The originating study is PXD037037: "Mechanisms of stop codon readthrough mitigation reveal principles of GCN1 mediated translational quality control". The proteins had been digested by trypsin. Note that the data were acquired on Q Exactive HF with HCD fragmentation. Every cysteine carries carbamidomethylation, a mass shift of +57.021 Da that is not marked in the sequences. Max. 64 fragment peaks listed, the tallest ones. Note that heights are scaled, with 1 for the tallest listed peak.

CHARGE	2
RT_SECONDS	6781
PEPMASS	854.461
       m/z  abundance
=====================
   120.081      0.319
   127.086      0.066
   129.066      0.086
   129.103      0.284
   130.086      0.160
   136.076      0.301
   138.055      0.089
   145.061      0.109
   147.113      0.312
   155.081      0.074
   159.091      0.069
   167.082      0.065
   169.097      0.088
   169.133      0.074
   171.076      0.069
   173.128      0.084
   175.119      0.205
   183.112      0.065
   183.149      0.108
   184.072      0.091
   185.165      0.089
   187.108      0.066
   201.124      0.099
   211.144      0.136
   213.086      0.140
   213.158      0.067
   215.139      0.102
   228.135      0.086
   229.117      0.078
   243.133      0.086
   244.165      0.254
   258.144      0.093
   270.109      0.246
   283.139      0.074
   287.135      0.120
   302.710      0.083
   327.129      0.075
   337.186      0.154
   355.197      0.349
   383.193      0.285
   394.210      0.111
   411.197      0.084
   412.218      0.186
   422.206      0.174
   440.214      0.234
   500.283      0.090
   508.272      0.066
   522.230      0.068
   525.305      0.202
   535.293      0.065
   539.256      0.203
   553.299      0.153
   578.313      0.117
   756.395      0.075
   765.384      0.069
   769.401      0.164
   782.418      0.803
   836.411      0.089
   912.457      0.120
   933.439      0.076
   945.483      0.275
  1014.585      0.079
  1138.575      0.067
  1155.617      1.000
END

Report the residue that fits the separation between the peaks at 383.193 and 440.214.
The gap is 57.021, which matches glycine (G), residue mass 57.021.

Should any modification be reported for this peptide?
Yes, list deamidation on N4.

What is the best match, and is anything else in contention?
IGPN[+0.9840]GLPIYPGQQQPK
Est. probability: 0.98

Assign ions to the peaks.
127.086	internal GP-28
129.103	y1-18
130.086	y1-17
136.076	imm(Y)
147.113	y1
155.081	internal GP
183.149	internal LP-28
211.144	internal LP
213.086	internal PN[+0.9840]
244.165	y2
270.109	internal GPN[+0.9840]
283.139	internal PGQ
327.129	internal GPN[+0.9840]G
355.197	y3-17
383.193	b4
411.197	internal PGQQ
412.218	a5
422.206	b5-18
440.214	b5
500.283	y4
525.305	a6
535.293	b6-18
539.256	internal PGQQQ
553.299	b6
578.313	y10^2+
765.384	y7-17
769.401	y14^2+
782.418	y7
945.483	y8
1155.617	y10

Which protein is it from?
IST1 homolog (istr-1, G5ECX8, Caenorhabditis elegans), residues 338 to 353.